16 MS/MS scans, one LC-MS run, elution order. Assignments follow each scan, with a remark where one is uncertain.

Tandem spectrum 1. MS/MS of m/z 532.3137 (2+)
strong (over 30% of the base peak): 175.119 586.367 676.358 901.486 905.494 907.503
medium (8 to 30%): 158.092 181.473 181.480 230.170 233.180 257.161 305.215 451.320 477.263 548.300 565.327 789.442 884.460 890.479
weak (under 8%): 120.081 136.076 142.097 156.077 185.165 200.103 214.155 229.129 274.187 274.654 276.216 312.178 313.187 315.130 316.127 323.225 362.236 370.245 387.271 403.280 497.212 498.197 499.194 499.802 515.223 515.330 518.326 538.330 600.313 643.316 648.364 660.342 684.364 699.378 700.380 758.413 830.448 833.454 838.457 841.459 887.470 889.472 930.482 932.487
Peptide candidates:
1) [TMTpro]-GDAQIVR via the M+1 peak: fairly high
Fragment assignments:
y5	586.367
y1	175.119
b4	676.358
b2	477.263
b3	548.300
y1-NH3	158.092
b5	789.442
y2-NH3	257.161
whole tag	305.215
a4	648.364
int AQI	313.187
y2	274.187
y3-NH3	370.245
int DAQ	315.130
b1	362.236
y3	387.271
y4	515.330
y6-NH3	684.364

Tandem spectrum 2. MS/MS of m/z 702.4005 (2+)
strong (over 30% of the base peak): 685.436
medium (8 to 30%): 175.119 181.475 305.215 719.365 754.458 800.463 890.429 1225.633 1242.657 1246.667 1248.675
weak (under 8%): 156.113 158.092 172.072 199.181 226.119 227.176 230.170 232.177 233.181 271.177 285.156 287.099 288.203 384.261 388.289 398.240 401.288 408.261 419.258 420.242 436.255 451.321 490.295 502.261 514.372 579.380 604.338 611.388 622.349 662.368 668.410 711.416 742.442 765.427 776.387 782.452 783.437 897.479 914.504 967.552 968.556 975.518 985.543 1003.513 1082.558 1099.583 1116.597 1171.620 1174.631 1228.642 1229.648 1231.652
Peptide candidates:
1) [TMTpro]-NANN[Deamidated]GNLLLR: high
Fragment assignments:
y6	685.436
y1	175.119
b6	890.429
y7	800.463
whole tag	305.215
b4	719.365
int GNL	285.156
b1	419.258
b7	1003.513
b3	604.338
y2-NH3	271.177
y7-NH3	783.437
y2	288.203
b2	490.295
y9	985.543
y5-NH3	611.388
y3-NH3	384.261
int GNLL	398.240
b5	776.387
y8	914.504
y4	514.372
y1-NH3	158.092
y8-NH3	897.479
y6-NH3	668.410
y3	401.288
a7	975.518
int LL	227.176
int LL-CO	199.181
b8	1116.597
int GN	172.072
int NN[Deamidated]G	287.099

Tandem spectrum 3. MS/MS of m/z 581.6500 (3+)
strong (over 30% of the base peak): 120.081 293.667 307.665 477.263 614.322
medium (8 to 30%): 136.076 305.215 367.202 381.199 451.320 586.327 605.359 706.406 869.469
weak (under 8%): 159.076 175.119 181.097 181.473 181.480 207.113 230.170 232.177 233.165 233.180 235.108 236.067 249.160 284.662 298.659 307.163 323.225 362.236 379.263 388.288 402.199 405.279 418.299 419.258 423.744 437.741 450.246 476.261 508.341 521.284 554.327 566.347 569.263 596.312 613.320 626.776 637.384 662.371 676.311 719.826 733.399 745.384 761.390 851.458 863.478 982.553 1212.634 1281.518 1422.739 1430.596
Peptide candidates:
1) [TMTpro]-GDHFLYTN[Ammonia-loss]GK[TMTpro]: medium
Fragment assignments:
b2	477.263
b3++	307.665
immonium F	120.081
b3	614.322
y4	706.406
a3	586.327
immonium Y	136.076
y5	869.469
b4++	381.199
y3	605.359
whole tag	305.215
y1	451.320
b4	761.390
y6	982.553
a4	733.399
b3-H2O	596.312
b1	362.236
y2	508.341
b3-H2O++	298.659
y5-H2O	851.458
b5++	437.741

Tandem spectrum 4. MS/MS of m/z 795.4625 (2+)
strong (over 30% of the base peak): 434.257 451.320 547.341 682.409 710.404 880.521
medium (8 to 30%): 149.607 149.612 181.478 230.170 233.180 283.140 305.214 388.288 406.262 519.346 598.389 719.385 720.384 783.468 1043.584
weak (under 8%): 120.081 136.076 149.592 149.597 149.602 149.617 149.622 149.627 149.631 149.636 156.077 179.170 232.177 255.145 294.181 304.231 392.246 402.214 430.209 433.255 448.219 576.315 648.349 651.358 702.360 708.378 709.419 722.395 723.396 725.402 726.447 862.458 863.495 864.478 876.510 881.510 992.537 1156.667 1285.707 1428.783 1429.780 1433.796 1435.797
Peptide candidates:
1) [TMTpro]-ELYPGQFK[TMTpro]: high
Fragment assignments:
b1	434.257
b2	547.341
y5	880.521
b3	710.404
y1	451.320
a3	682.409
y2	598.389
whole tag	305.214
a1	406.262
a2	519.346
int PGQ	283.140
y4	783.468
y6	1043.584
y3	726.447
b6	992.537
y3-NH3	709.419
int PGQF	430.209
immonium Y	136.076
b5	864.478
y5-NH3	863.495
immonium F	120.081
y7	1156.667

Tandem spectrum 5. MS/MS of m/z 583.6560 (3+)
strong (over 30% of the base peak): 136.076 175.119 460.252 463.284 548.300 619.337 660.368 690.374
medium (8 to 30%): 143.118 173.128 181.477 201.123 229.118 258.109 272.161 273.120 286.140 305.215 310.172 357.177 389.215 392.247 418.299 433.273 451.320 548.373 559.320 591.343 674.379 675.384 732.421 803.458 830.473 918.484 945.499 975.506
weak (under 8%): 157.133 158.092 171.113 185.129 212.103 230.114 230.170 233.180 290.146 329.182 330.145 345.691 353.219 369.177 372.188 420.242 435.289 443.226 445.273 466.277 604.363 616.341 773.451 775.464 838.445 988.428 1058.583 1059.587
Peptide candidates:
1) [TMTpro]-QDAALDGITVAVDR via the M+1 peak: high
Fragment assignments:
b4	690.374
b2	548.300
b3	619.337
y6	660.368
y1	175.119
y4	460.252
y8	830.473
y5	559.320
y9	945.499
int DAA	258.109
b1	433.273
b7	975.506
b5	803.458
int GIT	272.161
y2-NH3	273.120
whole tag	305.215
int TV	201.123
int ALDG	357.177
int TV-CO	173.128
int LDG	286.140
b6	918.484
int GI-CO	143.118
y3	389.215
int LD	229.118
a3	591.343
int GI	171.113
y1-NH3	158.092
y4-NH3	443.226
y7	773.451
y2	290.146
a5	775.464
y10 13C	1059.587
y10	1058.583
int AL-CO	157.133
y3-NH3	372.188
int AL	185.129

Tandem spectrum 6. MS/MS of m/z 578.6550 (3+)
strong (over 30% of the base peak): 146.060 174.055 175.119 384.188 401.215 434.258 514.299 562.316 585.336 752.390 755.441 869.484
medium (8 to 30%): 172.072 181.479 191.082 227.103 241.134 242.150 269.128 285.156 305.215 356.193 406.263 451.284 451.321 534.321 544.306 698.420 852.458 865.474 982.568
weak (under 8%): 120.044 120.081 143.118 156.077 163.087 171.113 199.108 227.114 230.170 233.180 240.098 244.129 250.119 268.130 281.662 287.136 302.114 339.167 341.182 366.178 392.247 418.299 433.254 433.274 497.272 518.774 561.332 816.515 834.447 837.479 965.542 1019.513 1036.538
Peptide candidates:
1) [TMTpro]-EQW[Trp->Kynurenin]LNGLALPER: fairly high
Fragment assignments:
y5	585.336
b1	434.258
y8	869.484
b2	562.316
y3-NH3	384.188
y7	755.441
b3	752.390
y3	401.215
y1	175.119
y4	514.299
whole tag	305.215
b2-H2O	544.306
y8-NH3	852.458
y6	698.420
int LNG	285.156
int PE	227.103
y9	982.568
b4	865.474
a2	534.321
a1	406.263
int NGLA	356.193
int GLA	242.150
int NG	172.072
y4-NH3	497.272
int PE-CO	199.108
y2-NH3	287.136
b6	1036.538
y9-NH3	965.542
int GL	171.113
b6-NH3	1019.513
a4	837.479
int GL-CO	143.118

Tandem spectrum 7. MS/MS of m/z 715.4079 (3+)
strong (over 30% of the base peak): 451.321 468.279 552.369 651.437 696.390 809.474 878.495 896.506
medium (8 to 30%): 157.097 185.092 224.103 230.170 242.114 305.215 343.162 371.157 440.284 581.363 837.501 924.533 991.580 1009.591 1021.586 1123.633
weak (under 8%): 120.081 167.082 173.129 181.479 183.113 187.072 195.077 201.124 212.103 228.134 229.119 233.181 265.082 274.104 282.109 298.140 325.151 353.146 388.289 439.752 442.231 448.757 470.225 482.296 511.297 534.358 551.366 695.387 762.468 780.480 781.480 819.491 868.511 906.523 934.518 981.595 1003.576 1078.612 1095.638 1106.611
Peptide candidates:
1) [TMTpro]-YLDLSLNPSGEVTK[TMTpro]: high
Fragment assignments:
b3	696.390
y2	552.369
b5	896.506
b5-H2O	878.495
y1	451.321
b4	809.474
b1	468.279
y3	651.437
b2	581.363
int PSGE	371.157
b7	1123.633
y5	837.501
y7	1021.586
b6-H2O	991.580
int PS	185.092
whole tag	305.215
y6	924.533
int PS-CO	157.097
b6	1009.591
a1	440.284
int PSG-H2O	224.103
int PSG	242.114
int LS	201.124
a5	868.511
a4	781.480
int SGE	274.104
int LS-CO	173.129
y4	780.480
int LS-H2O	183.113
int PS-H2O	167.082
int NP	212.103
y7++	511.297
a7	1095.638
int PSGEV	470.225
int LN	228.134
int LD	229.119
a6	981.595
int GE	187.072
y6-H2O	906.523
y7-H2O	1003.576
y5-H2O	819.491
y2-H2O	534.358
b7-NH3	1106.611
y4-H2O	762.468

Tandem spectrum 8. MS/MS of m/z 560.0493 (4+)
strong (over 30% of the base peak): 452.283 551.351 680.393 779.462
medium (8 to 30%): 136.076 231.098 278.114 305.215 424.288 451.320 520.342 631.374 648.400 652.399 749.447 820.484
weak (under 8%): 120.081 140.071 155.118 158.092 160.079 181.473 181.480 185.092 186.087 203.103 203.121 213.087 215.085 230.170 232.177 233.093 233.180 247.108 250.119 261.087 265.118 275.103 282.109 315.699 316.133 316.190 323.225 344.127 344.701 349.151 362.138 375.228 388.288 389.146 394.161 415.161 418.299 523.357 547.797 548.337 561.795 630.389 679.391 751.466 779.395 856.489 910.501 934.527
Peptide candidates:
1) [TMTpro]-FVEVMTEYNATQS[Dehydrated]K[TMTpro]: fairly high
Fragment assignments:
b3	680.393
b1	452.283
b2	551.351
b4	779.462
y3	648.400
y3-NH3	631.374
y4	749.447
y1	451.320
immonium Y	136.076
whole tag	305.215
int YN	278.114
a3	652.399
int TE	231.098
a1	424.288
y2	520.342
y5	820.484
y3-NH3++	316.190
int TE-CO	203.103
int MT-H2O	215.085
a4	751.466
a2	523.357
immonium F	120.081
y3-H2O	630.389
int MTE-H2O	344.127
y6	934.527
int YNA	349.151
int TE-H2O	213.087
b5	910.501
int NA	186.087
int MT	233.093
y4++	375.228
y3-H2O++	315.699
y11++	779.395
int MTE	362.138
int NA-CO	158.092
int YN-CO	250.119
int TEY	394.161

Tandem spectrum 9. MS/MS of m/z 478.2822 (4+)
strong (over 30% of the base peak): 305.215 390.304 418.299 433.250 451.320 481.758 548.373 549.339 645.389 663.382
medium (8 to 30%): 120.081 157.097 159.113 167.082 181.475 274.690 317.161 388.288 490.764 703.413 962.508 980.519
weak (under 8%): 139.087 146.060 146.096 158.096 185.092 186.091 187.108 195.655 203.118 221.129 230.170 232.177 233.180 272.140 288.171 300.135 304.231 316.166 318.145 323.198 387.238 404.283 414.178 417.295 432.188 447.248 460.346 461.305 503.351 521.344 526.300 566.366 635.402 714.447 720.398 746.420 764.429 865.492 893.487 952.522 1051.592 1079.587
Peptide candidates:
1) [TMTpro]-IMNTFS[Dehydrated]VVPSPK[TMTpro]: low
2) [TMTpro]-IMNT[Dehydrated]FSVVPSPK[TMTpro]: very low
Fragment assignments for the first candidate:
b1	418.299
y1	451.320
b2	549.339
y2	548.373
whole tag	305.215
b3	663.382
a1	390.304
y2++	274.690
immonium F	120.081
int PS-H2O	167.082
b6-H2O	962.508
b6	980.519
int PS-CO	157.097
int PS	185.092
y4-H2O	714.447
int TFS[Dehydrated]-H2O	300.135
int TFS[Dehydrated]	318.145
int FS[Dehydrated]V	316.166
b4-H2O	746.420
int NTFS[Dehydrated]	432.188
a2	521.344
b4	764.429
b7	1079.587
b5-H2O	893.487
y3	635.402
a7	1051.592
a6	952.522

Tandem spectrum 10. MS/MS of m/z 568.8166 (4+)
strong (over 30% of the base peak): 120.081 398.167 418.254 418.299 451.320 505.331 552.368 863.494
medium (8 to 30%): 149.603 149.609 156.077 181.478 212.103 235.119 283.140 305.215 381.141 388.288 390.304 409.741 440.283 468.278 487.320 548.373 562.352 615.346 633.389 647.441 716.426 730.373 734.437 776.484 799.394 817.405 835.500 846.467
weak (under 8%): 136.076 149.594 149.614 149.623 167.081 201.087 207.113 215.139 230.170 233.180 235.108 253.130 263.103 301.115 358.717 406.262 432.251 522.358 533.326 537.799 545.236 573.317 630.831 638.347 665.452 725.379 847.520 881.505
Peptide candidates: none found

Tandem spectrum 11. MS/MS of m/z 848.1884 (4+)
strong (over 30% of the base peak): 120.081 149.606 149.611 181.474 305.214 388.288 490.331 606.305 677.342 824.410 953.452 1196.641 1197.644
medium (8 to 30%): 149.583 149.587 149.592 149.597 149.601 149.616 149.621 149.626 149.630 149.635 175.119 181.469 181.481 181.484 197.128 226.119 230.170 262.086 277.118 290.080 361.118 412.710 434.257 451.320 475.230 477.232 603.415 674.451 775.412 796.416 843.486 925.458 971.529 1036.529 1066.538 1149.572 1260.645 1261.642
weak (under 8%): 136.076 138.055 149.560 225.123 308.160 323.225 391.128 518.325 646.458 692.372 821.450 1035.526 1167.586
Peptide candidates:
1) [TMTpro]-EGDAFELTC[Carbamidomethyl]EAIGK[TMTpro]PQPVM[Oxidation]VTW[Dioxidation]VR: very low
Fragment assignments:
b4	677.342
b6	953.452
y10-CH4SO 13C	1197.644
b5	824.410
y10-CH4SO	1196.641
immonium F	120.081
b3	606.305
whole tag	305.214
y3-NH3	475.230
y8-CH4SO	971.529
int IGK[TMTpro]	603.415
b1	434.257
y1	175.119
b7	1066.538
int C[Carbamidomethyl]EA	361.118
a5	796.416
int AIGK[TMTpro]	674.451
y17+++	775.412
b8-H2O	1149.572
a6	925.458
y8 13C	1036.529
y10	1260.645
y5	692.372
y8	1035.526
b8	1167.586
int TC[Carbamidomethyl]E	391.128

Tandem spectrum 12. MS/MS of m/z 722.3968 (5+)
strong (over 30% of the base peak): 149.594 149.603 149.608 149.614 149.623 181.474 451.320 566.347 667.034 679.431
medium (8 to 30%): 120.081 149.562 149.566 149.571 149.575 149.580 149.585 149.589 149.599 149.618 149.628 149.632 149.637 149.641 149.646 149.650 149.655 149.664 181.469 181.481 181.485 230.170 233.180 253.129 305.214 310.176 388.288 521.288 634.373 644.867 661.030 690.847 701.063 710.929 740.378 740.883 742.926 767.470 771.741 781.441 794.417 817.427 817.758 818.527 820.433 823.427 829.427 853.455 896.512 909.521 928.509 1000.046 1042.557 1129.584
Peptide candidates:
1) [TMTpro]-ESIFFNSHNVSK[TMTpro]PESSSVLTELDK[TMTpro] via the M+1 peak: high
Fragment assignments:
y2	566.347
y1	451.320
b12+++	667.034
y3	679.431
b9++	690.847
b4	781.441
b7	1129.584
b3	634.373
whole tag	305.214
b5	928.509
b10++ 13C	740.883
b12++	1000.046
b2	521.288
b10++	740.378
immonium F	120.081
y5	909.521
b17+++	829.427
b6	1042.557

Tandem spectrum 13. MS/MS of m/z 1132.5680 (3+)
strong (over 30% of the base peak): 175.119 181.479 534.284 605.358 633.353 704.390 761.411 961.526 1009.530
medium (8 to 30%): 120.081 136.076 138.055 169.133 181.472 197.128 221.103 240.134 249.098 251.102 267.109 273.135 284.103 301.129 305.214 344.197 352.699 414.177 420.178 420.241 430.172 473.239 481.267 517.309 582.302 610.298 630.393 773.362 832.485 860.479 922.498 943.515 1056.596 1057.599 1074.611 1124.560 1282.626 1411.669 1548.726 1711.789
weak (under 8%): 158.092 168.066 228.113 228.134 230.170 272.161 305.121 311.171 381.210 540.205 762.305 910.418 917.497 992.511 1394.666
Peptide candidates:
1) [TMTpro]-DNVAGVTLPVFEHYHEGTDSYELTGLAR via the M+1 peak: high
Fragment assignments:
b5	761.411
b3	633.353
y9	1009.530
b4	704.390
b7	961.526
b2	534.284
a3	605.358
y1	175.119
b6	860.479
y12	1282.626
int PV	197.128
int HY	301.129
b1	420.241
b7-H2O	943.515
int EH	267.109
int PV-CO	169.133
y6	630.393
y14	1548.726
y13	1411.669
b8	1074.611
int PVF	344.197
int EHY	430.172
int HY-CO	273.135
int EH-H2O	249.098
int FEH	414.177
int PVFE	473.239
int PVFEHY	773.362
y5	517.309
int PVFEH	610.298
y8	922.498
y15	1711.789
a6	832.485
y10	1124.560
immonium Y	136.076
b8-H2O 13C	1057.599
immonium F	120.081
b8-H2O	1056.596
whole tag	305.214
int SY	251.102
b15++	992.511
int VAG	228.134
y1-NH3	158.092
int LTG	272.161

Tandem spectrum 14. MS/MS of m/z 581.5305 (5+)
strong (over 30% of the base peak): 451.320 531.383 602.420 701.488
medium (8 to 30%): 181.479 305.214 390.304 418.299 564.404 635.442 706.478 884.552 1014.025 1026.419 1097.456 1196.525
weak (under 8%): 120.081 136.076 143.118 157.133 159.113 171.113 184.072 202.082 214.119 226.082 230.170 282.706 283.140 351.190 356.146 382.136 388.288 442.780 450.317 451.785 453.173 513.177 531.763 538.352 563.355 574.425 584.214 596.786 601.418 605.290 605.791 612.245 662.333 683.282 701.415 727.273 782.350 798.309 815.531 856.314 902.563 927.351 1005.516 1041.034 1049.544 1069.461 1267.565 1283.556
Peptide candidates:
1) [TMTpro]-ILAVNSVGLEDVMHEDAVAALK[TMTpro] via the M+1 peak: high
Fragment assignments:
y1	451.320
b3	602.420
b2	531.383
b4	701.488
y2	564.404
b1	418.299
y3	635.442
whole tag	305.214
b16++	1014.025
y4	706.478
b6-H2O	884.552
a1	390.304
b5	815.531
b17++	1049.544
b6	902.563
int HED	382.136
int NS-H2O	184.072
y2++	282.706
int NS	202.082
int AV-CO	143.118
int HEDA	453.173
int AV	171.113
b16-NH3++	1005.516
int VN	214.119
a3	574.425
int MHED	513.177
b17-NH3++	1041.034

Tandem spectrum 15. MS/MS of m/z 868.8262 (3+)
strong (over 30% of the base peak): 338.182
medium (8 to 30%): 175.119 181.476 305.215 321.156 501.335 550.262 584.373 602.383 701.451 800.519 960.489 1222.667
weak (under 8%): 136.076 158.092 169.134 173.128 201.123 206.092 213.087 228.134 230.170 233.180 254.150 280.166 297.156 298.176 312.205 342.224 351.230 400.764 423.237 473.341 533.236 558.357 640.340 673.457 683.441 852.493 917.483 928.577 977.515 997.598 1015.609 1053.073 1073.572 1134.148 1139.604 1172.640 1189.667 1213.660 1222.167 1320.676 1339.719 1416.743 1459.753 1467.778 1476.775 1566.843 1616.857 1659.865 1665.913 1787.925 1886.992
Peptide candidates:
1) [TMTpro]-PVTVVQSIGTEVIGTLRPDYR: high
Fragment assignments:
y2	338.182
b4	701.451
b3	602.383
b5	800.519
y1	175.119
b2	501.335
b3-H2O	584.373
y2-NH3	321.156
y4	550.262
whole tag	305.215
y8-NH3	960.489
y13-NH3	1459.753
b4-H2O	683.441
a2	473.341
immonium Y	136.076
b6	928.577
int VT-CO	173.128
b7-H2O	997.598
int VT	201.123
y9-NH3	1073.572
b19++	1134.148
a4	673.457
b7	1015.609
y10-NH3	1172.640
y4-NH3	533.236
int VQ	228.134
y16-NH3	1787.925
y13	1476.775
y15-NH3	1659.865
y10	1189.667
y1-NH3	158.092
y17-NH3	1886.992
y8	977.515
int PD	213.087

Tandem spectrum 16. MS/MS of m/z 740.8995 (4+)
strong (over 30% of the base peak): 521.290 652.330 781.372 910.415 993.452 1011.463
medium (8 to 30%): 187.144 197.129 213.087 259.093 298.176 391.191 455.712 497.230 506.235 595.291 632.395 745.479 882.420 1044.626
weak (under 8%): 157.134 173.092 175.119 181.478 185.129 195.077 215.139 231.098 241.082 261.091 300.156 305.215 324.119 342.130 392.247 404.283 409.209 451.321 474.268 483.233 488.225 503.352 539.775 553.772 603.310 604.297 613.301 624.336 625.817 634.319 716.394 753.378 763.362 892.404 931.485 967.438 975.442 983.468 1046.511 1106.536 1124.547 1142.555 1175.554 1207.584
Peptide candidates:
1) [TMTpro]-VVELLADIVQNSSLEDSQIEK[Acetyl]ER: low
Fragment assignments:
b4	745.479
b3	632.395
b7	1044.626
y4	603.310
y5	716.394
y7	931.485
y8	1046.511
b1	404.283
y1	175.119
y9	1175.554
b2	503.352
y3	474.268
whole tag	305.215

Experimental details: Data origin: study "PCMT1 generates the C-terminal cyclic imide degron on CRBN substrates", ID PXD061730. Organisms in this study: Homo sapiens and Mus musculus. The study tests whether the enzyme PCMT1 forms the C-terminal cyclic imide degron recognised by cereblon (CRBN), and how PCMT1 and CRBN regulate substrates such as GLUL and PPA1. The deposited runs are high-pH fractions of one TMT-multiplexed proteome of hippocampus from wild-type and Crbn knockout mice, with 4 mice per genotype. Recorded for this sample: run type: fraction series; material: hippocampus; tmt channels: wild type and Crbn knockout mice (4 each); fraction: 14. Proteins were proteolysed with trypsin. Fragmentation was carried out by HCD, with Orbitrap Eclipse as the instrument.